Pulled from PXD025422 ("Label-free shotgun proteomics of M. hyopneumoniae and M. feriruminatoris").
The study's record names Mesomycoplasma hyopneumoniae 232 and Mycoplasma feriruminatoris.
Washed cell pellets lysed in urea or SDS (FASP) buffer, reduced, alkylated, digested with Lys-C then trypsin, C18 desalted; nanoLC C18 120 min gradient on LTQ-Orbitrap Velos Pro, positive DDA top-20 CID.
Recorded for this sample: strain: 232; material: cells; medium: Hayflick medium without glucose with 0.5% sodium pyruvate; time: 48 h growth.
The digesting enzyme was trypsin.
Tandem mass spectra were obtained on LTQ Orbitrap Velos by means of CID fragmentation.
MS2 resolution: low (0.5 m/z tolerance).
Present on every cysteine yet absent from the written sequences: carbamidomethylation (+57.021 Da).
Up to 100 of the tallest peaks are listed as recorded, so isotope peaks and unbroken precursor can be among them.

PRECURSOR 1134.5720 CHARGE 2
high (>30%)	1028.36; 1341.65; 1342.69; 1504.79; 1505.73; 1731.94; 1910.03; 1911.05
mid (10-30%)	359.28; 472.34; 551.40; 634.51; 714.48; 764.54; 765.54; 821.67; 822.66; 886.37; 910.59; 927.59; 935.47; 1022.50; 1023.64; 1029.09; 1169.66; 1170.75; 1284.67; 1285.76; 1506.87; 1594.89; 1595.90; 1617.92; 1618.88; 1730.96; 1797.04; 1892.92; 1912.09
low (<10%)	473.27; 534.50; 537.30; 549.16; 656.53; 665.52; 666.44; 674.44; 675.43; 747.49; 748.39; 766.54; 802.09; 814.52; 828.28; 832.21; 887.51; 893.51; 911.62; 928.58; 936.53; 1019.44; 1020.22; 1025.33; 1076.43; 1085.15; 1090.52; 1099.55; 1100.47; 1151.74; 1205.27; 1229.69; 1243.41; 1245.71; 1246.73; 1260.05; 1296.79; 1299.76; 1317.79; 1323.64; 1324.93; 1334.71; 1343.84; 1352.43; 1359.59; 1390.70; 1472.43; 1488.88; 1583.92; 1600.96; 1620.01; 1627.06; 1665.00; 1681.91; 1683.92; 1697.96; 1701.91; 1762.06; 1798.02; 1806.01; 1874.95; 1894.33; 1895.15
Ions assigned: y3 = 359.28; y4 = 472.34; y4 M+1 = 473.27; b6-NH3 = 634.51; y6 = 674.44; b7-NH3 = 747.49; b7 = 764.54; y7 = 821.67; b8-NH3 = 910.59; b8-NH3 M+1 = 911.62; b8 = 927.59; b8 M+1 = 928.58; y8 = 935.47; y8 M+1 = 936.53; y9 = 1022.50; y9 M+1 = 1023.64; y18++ = 1028.36; y19++ = 1085.15; b10 = 1099.55; y10 = 1169.66; y10 M+1 = 1170.75; b11-NH3 = 1229.69; b11 = 1246.73; y11 = 1284.67; y11 M+1 = 1285.76; y12-H2O = 1323.64; y12 = 1341.65; y12 M+1 = 1342.69; y13 = 1504.79; y13 M+1 = 1505.73; b14 = 1594.89; b14 M+1 = 1595.90; y14 = 1617.92; b15-NH3 = 1665.00; b15 = 1681.91; y15 = 1730.96; b16 = 1797.04; b16 M+1 = 1798.02; b17-NH3 = 1892.92; b17 = 1910.03; b17 M+1 = 1911.05
Top candidate: VNPNILLYGDFSNFSDLPSR [99%]
Chemical formula: C103H154N26O32
Explained intensity: 68%
Bonds covered: 15 of 19
Protein match: Alkaline amylopullulanas (mhp605, Q5ZZV2)
Protein positions: 352-371
Taxon: Mesomycoplasma hyopneumoniae
Observed mass: 2267.129 Da
Stretches of unproven order: P3-I5, P18-R20